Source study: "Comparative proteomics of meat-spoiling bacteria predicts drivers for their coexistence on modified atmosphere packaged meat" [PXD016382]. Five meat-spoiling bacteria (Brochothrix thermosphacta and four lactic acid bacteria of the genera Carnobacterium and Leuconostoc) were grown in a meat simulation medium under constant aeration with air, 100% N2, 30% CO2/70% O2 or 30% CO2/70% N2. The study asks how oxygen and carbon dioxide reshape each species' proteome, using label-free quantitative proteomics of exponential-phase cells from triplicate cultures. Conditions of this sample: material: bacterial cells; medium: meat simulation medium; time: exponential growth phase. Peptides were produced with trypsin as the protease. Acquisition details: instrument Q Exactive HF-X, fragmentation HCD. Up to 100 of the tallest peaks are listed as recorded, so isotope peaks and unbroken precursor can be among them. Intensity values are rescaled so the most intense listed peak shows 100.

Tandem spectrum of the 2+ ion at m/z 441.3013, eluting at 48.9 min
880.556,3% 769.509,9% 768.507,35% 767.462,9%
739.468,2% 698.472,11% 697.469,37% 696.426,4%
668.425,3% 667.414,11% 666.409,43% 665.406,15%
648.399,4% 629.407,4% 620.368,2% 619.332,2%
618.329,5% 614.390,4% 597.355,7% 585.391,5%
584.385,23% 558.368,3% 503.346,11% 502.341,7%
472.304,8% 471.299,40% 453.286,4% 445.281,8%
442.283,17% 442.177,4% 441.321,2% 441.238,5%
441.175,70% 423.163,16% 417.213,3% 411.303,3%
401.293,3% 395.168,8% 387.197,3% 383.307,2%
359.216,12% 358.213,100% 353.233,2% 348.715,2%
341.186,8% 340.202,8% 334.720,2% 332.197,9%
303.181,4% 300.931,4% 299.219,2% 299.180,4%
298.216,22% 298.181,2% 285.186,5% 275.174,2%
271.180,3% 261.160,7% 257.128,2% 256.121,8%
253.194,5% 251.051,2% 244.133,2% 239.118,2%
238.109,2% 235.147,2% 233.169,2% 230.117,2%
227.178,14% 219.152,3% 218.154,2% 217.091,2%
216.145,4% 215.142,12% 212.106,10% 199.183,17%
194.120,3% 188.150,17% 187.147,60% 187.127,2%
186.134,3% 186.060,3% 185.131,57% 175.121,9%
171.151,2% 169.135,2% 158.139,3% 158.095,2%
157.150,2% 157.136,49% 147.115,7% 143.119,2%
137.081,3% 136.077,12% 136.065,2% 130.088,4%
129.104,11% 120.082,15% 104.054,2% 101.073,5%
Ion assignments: 129.104 y1-H2O | 130.088 y1-NH3 | 147.115 y1 | 157.136 a2 | 158.139 a2 isotope | 185.131 b2 | 186.134 b2 isotope | 199.183 int. LI-CO | 212.106 int. PN | 227.178 int. LI | 244.133 y2-NH3 | 261.160 y2 | 298.216 b3 | 299.219 b3 isotope | 340.202 y3-H2O | 341.186 y3-NH3 | 358.213 y3 | 359.216 y3 isotope | 383.307 a4 | 411.303 b4 | 453.286 y4-H2O | 471.299 y4 | 472.304 y4 isotope | 584.385 y5 | 585.391 y5 isotope | 697.469 y6 | 698.472 y6 isotope | 768.507 y7 | 769.509 y7 isotope
Assignment: IALILPNK
Est. probability: 0.99
Modifications: none
Molecular formula: C42H76N10O10
Calculated monoisotopic mass: 880.5746 Da
Cleavages seen: 7 of 7
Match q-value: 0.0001